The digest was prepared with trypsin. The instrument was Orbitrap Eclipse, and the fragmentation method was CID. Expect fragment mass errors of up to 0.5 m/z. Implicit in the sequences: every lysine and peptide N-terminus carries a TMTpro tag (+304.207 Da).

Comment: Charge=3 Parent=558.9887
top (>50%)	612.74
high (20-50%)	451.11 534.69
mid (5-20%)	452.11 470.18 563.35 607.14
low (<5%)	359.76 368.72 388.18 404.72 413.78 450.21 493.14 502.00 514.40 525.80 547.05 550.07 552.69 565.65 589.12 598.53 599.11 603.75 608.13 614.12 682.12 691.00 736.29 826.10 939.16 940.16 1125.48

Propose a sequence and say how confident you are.
1) FTESGLEGVK (0.99)

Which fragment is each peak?
368.72  y4^2+
451.11  y1
470.18  b6^2+
534.69  b7^2+
550.07  y2
563.35  b8^2+
607.14  y3
608.13  y3 13C
612.74  b9^2+ or y9^2+
736.29  y4
826.10  b5
939.16  b6
940.16  b6 13C
1125.48  b8